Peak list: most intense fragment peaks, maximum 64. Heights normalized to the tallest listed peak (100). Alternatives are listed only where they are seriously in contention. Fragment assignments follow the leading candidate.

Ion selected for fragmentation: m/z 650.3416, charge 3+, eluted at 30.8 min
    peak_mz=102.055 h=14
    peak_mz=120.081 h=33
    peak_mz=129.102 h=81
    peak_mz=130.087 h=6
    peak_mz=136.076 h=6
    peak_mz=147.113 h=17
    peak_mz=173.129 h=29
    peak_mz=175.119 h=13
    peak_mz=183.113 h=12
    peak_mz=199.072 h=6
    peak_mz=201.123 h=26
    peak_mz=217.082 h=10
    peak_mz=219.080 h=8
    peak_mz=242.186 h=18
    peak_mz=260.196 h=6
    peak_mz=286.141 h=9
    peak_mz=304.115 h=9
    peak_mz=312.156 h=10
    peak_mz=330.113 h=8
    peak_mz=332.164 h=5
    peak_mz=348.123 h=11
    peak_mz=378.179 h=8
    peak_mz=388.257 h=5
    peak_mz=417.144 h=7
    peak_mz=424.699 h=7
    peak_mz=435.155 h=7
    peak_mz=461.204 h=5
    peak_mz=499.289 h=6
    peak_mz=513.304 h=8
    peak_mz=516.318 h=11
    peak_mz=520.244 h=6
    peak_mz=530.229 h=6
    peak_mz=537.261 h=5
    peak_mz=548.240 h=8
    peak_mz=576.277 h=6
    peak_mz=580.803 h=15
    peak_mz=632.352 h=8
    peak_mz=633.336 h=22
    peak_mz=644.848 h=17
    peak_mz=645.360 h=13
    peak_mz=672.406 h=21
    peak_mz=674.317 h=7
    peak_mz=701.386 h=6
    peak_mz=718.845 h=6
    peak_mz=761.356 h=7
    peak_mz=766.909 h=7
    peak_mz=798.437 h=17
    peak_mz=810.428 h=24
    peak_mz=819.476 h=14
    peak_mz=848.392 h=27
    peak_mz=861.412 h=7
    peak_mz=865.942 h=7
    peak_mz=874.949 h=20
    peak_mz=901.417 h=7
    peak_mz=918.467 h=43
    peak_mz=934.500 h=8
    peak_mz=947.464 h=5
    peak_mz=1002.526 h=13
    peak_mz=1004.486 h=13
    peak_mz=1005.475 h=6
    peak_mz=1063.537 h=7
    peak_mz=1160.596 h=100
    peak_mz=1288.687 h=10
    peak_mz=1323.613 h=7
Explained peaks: 147.113 y1 +K, 260.196 y2 +I, 388.257 y3 +Q, 516.318 y4 +Q, 672.406 y6 +GV, 819.476 y7 +F, 934.500 y8 +D, 1063.537 y9 +E, 1160.596 y10 +P, 580.803 y10^2, 1288.687 y11 +K, 644.848 y11^2, 701.386 y12^2 +L, 766.909 y13^2 +M, 810.428 y14^2 +S, 874.949 y15^2 +E, 918.467 y16^2 +S, 201.123 b2 +LS, 548.240 b5 +ESM, 129.102 y1-18, 130.087 y1-17, 242.186 y2-18, 499.289 y4-17, 865.942 y15-18^2, 183.113 b2-18, 312.156 b3-18, 530.229 b5-18, 173.129 a2, 520.244 a5, 199.072 internal SE-18, 217.082 internal SE, 219.080 internal SM, 304.115 internal SES, 330.113 internal ESM-18, 332.164 internal SML, 348.123 internal ESM, 435.155 internal SESM, 461.204 internal ESML, 102.055 imm(E), 120.081 imm(F)
Ranking:
- LSESMLKPEDFGVQQIK	confident, 99%
Modifications: none | Molecular formula: C86H141N21O28S | Theoretical neutral mass: 1947.9976 Da | Matched intensity: 74% | Cleavages seen: 15 of 16 | From protein: Anthranilate phosphoribosyltransferase (trpD, F0RA52) | Neutral mass: 1948.003 Da | Order not shown by the fragments: G12-V13

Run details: The study covers Cellulophaga lytica and Pseudosulfitobacter pseudonitzschiae. Experimental condition: material: cells from agar colonies; medium: RMAR agar (1.2% agar). The protein sample was treated with trypsin for digestion. MS instrument: Orbitrap Exploris 480 | fragmentation: HCD.